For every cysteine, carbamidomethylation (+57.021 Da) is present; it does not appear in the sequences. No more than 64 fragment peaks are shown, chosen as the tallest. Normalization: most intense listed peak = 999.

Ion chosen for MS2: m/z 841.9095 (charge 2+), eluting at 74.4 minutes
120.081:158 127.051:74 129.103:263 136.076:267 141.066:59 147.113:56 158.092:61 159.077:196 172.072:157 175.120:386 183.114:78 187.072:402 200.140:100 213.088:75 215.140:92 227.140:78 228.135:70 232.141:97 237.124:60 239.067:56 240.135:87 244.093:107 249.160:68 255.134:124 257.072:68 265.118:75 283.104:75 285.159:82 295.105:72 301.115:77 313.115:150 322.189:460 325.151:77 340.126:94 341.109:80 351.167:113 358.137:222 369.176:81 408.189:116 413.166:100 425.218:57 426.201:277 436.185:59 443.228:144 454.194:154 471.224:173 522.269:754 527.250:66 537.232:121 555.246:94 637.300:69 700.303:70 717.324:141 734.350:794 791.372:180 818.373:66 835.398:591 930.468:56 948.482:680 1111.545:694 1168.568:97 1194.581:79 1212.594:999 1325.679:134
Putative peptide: GEGNITYLTPDAEFR
Conf.: confident, 99%
Also possible: none
Elemental formula: C74H111N19O26
Theoretical neutral mass: 1681.7948 Da
Precursor error: +5.8 ppm
Intensity explained: 77%
Backbone bonds with an ion: 12 of 14
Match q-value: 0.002
Neutral mass: 1681.804 Da
Residues the ladder does not order: G1-E2, A12-E13
Peak assignments:
mz,ion
120.081,immonium F
136.076,immonium Y
158.092,y1-NH3
159.077,a2
172.072,internal-GN
175.120,y1
187.072,b2
200.140,internal-NI-CO
213.088,internal-PD
215.140,internal-IT
228.135,internal-NI
237.124,internal-TY-CO
244.093,b3
265.118,internal-TY
283.104,internal-EGN-H2O
285.159,internal-GNI
301.115,internal-EGN
322.189,y2
340.126,b4-H2O
341.109,b4-NH3
358.137,b4
413.166,internal-PDAE
443.228,a5
454.194,b5-NH3
471.224,b5
522.269,y4
555.246,b6-NH3
637.300,y5
717.324,b7-H2O
734.350,y6
818.373,y7-NH3
835.398,y7
930.468,y8-H2O
948.482,y8
1111.545,y9
1194.581,y10-H2O
1212.594,y10
1325.679,y11

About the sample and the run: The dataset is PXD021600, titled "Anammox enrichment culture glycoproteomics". The study covers Candidatus Kuenenia stuttgartensis and Candidatus Brocadia sapporoensis. Experimental condition: material: enrichment culture biomass. Enzyme used for proteolysis: trypsin. Fragmentation was carried out by HCD, with Q Exactive as the instrument.